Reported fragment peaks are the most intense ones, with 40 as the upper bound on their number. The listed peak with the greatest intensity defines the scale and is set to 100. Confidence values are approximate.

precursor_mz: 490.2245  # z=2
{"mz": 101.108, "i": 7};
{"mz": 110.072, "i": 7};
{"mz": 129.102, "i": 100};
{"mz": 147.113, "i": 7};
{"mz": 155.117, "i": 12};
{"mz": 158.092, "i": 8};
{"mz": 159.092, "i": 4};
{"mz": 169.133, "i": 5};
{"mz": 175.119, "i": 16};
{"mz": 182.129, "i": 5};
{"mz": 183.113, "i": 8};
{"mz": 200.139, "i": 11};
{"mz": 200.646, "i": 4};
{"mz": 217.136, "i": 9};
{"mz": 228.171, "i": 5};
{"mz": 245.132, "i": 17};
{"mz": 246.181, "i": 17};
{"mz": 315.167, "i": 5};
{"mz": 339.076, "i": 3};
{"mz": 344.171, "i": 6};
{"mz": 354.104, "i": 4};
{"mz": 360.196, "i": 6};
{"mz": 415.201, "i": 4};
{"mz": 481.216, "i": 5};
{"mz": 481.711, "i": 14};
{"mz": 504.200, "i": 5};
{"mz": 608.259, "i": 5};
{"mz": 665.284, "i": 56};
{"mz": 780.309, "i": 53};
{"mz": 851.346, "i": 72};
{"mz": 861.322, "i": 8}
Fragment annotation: 101.108 [a1], 158.092 [y1-NH3], 159.092 [imm(W)], 175.119 [y1], 182.129 [b2-H2O], 183.113 [b2-NH3], 200.139 [b2], 315.167 [b3], 344.171 [y2-NH3], 481.216 [prec-H2O++], 481.711 [prec-NH3++], 504.200 [y3-NH3], 608.259 [y4], 665.284 [y5], 780.309 [y6], 851.346 [y7]
Interpretation: KADGSC[+57.0215]WR - secure
Chemical formula: C40H62N14O13S
Calculated mass: 978.4341 Da
Mass error: +0.3 ppm
Share of listed intensity explained: 57%
Cleavages seen: 5 of 7
From protein: Lipocalin (LIPO, B5XGC5)
Protein positions: 77-84
Protein's organism: Salmo salar
Order not fixed by the main ion series: S5-W7

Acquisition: The biological material was derived from Salmo salar. Experimental condition: material: blood serum. Protein digestion was performed with trypsin. MS instrument: Q Exactive | fragmentation: HCD.